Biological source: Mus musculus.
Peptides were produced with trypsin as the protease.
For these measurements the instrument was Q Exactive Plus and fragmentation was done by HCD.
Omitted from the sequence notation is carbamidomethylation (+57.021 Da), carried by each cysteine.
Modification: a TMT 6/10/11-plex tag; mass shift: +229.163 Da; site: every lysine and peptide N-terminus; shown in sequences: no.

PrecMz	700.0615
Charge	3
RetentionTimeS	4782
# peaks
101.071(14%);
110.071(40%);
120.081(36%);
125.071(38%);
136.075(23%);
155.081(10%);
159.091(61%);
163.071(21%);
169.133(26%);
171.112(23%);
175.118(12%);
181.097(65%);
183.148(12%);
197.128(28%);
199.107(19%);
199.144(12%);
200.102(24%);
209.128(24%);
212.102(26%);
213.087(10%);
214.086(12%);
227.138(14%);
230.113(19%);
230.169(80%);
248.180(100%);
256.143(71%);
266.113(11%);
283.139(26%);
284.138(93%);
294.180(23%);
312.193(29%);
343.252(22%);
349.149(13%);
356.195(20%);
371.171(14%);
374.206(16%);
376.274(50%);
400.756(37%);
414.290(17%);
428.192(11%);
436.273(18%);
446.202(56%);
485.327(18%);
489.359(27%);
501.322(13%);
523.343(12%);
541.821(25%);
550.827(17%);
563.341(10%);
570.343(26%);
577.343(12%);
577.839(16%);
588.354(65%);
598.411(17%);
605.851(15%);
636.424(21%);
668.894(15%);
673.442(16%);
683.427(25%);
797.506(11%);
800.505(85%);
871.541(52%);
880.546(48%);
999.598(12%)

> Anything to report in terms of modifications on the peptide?
No, nothing to report.

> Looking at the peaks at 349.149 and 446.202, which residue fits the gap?
The residue matching the gap of 97.053 is proline (P), residue mass 97.053.

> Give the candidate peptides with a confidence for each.
IASSIVAQTAGIPTLPWSG
Assignment confidence: secure, 99%

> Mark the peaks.
101.071 = imm Q, 159.091 = imm W, 163.071 = y_2, 212.102 = int(TAG-H2O), 230.113 = int(TAG), 230.169 = tag ion, 294.180 = int(IPT-H2O), 312.193 = int(IPT), 343.252 = b_1, 349.149 = y_3, 371.171 = int(PWS), 414.290 = b_2, 428.192 = y_4-H2O, 446.202 = y_4, 501.322 = b_3, 570.343 = b_4-H2O, 588.354 = b_4, 683.427 = b_5-H2O, 800.505 = b_6, 871.541 = b_7, 999.598 = b_8

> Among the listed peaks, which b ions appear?
b1, b2, b3, b4, b6, b7 and b8.

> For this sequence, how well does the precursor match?
With a calculated m/z of 700.0630, the error comes to -2.2 ppm.

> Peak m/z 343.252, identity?
m/z 343.252 is assigned as b_1, that is, the first residue (I), charge 1+.

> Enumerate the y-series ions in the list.
y2, y3 and y4.